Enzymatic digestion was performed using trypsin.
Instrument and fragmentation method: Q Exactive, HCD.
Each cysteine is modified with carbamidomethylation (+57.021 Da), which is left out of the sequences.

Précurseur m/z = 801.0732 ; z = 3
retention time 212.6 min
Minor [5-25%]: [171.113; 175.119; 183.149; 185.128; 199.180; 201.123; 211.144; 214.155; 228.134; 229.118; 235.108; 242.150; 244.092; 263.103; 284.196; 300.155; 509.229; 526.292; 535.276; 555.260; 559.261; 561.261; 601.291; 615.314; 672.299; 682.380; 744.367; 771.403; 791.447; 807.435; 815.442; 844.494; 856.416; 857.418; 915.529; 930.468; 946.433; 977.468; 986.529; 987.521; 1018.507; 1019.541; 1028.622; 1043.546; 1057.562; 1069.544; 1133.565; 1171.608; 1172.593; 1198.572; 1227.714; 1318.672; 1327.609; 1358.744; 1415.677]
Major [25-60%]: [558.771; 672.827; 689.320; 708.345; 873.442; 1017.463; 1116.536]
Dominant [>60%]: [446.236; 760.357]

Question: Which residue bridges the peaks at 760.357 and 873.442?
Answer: The distance between the peaks is 113.085, which fits the residue mass of leucine or isoleucine (L/I), 113.084.

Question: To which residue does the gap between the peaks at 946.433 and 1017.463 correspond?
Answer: A difference of 71.030 is observed; it matches alanine (A), residue mass 71.037.

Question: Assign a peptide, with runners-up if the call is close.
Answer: KICDQVSDAVLDALLAQDPSSR
Confidence in the match: firm, 99%

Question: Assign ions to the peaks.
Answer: {"171.113": "internal-AV", "175.119": "y1", "185.128": "internal-AL", "201.123": "internal-LD-CO", "228.134": "internal-QV", "229.118": "internal-LD", "244.092": "internal-DQ", "284.196": "internal-AVL", "300.155": "internal-LDA", "446.236": "y4", "558.771": "b10 2+", "561.261": "y5", "615.314": "b11 2+", "672.299": "y6-NH3", "672.827": "b12 2+", "689.320": "y6", "708.345": "b13 2+", "744.367": "b6", "760.357": "y7", "856.416": "y8-NH3", "857.418": "y8-NH3 isotope", "873.442": "y8", "946.433": "b8", "986.529": "y9", "1017.463": "b9", "1018.507": "b19-NH3 2+", "1057.562": "y10", "1116.536": "b10", "1172.593": "y11", "1327.609": "b12-NH3", "1415.677": "b13"}

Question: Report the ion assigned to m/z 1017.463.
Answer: The peak at m/z 1017.463 belongs to b9, i.e. the first 9 residues (KICDQVSDA), charge 1+.

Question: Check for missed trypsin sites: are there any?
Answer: 1 skipped, after K1.

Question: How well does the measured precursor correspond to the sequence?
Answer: The calculated m/z is 801.0724, so the error is +0.9 ppm.